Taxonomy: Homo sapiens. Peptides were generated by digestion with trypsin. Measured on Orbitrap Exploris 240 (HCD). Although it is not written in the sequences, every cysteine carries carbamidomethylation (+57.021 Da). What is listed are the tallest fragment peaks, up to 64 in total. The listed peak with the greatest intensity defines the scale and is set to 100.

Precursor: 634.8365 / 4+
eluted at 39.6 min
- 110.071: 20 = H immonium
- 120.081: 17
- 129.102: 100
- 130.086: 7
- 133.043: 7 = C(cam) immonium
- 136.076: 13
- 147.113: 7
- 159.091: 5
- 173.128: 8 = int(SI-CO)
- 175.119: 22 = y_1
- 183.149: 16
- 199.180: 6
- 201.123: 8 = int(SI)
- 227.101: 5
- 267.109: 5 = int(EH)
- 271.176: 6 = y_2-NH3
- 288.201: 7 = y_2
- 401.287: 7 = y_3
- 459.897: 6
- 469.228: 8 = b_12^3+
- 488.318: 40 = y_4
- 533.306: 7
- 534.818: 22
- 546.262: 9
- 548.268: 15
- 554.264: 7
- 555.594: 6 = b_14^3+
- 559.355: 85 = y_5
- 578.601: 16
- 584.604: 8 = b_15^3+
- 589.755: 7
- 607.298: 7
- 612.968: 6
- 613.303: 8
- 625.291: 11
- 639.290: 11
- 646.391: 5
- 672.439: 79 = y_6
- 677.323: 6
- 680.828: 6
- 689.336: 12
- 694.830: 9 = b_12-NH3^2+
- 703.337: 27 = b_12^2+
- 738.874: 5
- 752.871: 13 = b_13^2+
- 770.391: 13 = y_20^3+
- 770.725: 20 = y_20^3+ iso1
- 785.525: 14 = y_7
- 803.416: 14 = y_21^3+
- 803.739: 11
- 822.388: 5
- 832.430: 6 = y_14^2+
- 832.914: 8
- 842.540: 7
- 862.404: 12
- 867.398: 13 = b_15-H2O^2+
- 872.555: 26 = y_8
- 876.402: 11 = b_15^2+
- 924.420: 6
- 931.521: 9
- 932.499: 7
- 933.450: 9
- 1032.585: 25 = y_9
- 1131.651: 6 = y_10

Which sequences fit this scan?
KVGTTEKEHEEHVCSILASLLR, secure